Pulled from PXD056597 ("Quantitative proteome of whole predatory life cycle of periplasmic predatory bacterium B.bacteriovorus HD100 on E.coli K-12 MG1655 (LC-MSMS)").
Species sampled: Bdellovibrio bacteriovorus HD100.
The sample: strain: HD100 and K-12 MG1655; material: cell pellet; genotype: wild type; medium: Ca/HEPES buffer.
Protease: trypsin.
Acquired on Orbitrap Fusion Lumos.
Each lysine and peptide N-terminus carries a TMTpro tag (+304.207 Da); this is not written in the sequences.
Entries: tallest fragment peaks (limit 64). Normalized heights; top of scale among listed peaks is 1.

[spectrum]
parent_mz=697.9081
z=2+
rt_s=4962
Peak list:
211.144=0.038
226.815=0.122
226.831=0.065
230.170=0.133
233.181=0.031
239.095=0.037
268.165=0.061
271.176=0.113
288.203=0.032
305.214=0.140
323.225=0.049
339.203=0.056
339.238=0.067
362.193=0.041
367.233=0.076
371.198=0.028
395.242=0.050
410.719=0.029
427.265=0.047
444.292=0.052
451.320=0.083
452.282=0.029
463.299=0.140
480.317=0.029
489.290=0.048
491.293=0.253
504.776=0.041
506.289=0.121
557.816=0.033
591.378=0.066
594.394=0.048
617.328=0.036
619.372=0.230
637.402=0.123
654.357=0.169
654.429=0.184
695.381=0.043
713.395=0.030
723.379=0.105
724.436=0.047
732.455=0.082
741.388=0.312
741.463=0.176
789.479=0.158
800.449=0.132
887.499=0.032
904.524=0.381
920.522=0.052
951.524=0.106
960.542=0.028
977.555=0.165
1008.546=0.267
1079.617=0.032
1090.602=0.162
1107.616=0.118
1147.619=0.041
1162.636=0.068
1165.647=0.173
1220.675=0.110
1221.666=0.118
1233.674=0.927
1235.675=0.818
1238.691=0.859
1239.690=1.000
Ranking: {"WYSPIGVLR": 0.99}
Mods: only the fixed ones
Monoisotopic mass: 1393.8043 Da
Mass error: -1.9 ppm
Explained intensity: 32%
Bond coverage: 6 of 8
Protein: Outer membrane protein assembly factor BamA (Bd1493, Q6MMX9)
Protein positions: 764-772
Taxon: Bdellovibrio bacteriovorus
Neutral mass: 1393.802 Da
Ions assigned: 288.20 (y2); 444.29 (y4); 654.43 (y6); 741.46 (y7); 904.52 (y8); 491.29 (b1); 654.36 (b2); 741.39 (b3); 951.52 (b5); 1008.55 (b6); 1107.62 (b7); 271.18 (y2-NH3); 427.27 (y4-NH3); 637.40 (y6-NH3); 724.44 (y7-NH3); 887.50 (y8-NH3); 723.38 (b3-H2O); 463.30 (a1); 713.40 (a3); 1079.62 (a7); 268.17 (internal-PIG); 367.23 (internal-PIGV); 480.32 (internal-PIGVL); 305.21 (tag ion)